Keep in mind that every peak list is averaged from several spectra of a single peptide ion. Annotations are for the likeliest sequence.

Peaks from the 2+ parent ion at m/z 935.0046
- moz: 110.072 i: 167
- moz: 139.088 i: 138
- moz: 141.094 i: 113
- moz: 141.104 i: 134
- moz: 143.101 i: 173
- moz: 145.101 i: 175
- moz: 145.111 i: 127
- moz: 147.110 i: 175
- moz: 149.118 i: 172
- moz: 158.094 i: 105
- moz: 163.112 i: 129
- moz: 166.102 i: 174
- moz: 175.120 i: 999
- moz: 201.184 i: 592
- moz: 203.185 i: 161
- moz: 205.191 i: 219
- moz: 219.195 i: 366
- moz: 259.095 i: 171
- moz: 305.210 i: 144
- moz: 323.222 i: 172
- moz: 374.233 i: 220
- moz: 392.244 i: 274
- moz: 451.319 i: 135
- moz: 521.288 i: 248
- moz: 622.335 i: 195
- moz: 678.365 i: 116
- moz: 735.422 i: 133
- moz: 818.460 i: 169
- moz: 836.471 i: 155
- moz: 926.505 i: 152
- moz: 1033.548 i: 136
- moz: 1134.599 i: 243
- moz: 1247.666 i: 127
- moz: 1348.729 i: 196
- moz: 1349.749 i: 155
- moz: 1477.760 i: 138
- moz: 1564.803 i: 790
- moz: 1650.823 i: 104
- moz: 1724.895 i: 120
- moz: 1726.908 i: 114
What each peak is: y1 +R at 175.120 | y5 at 678.365 | y8 +VQQ at 1033.548 | y9 +T at 1134.599 | y10 +L at 1247.666 | y11 +T at 1348.729 | y12 +E at 1477.760 | b1 +(+304.21)-S at 392.244 | b2 +E at 521.288 | b3 +T at 622.335 | b4 +L at 735.422 | b5 +T at 836.471 | y1-NH3 at 158.094 | b5-H2O at 818.460 | precursor-NH3++ at 926.505 | tag ion at 305.210 | y11 isotope at 1349.749
Putative peptide: (+304.21)-SETLTVQQLFQDR
ID confidence: secure
Other candidates: n/a
Modifications: an iTRAQ 8-plex tag on the N-terminus
Formula: C74[13C]7H133N22[15N]O27
Calculated mass: 1867.9946 Da

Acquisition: Taxon: Escherichia coli. Precursors were fragmented using HCD.